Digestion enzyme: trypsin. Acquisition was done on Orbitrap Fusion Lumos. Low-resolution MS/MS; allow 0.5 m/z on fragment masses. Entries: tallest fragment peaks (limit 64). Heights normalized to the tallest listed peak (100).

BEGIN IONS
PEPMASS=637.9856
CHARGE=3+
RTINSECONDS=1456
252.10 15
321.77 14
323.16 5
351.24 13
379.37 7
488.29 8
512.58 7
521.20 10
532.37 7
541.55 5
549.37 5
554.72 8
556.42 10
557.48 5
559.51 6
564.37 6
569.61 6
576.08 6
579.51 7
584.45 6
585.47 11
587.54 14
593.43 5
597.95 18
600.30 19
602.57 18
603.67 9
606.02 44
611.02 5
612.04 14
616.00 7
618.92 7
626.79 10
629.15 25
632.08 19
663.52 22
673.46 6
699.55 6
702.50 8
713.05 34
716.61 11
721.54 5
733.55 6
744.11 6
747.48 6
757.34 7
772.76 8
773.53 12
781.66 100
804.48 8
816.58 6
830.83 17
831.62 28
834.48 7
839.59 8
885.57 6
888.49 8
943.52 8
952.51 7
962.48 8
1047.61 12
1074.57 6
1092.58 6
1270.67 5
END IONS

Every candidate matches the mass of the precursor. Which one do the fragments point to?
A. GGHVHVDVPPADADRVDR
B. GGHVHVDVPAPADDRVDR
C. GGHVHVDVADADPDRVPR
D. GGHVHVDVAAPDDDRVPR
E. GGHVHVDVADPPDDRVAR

D

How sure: 0.99
Ion assignments: y5++ (321.77) | y6 (757.34) | y6++ (379.37) | y10++ (556.42) | y11++ (606.02) | y12++ (663.52) | y13++ (713.05) | y14++ (781.66) | y15++ (830.83) | y16+++ (600.30) | b3 (252.10) | b4 (351.24) | b5 (488.29) | b6 (587.54) | b7 (702.50) | b10 (943.52) | b13 (1270.67) | y8-NH3 (952.51) | b13-H2O++ (626.79) | y9++ or b11++ (521.20) | precursor-H2O+++ (632.08)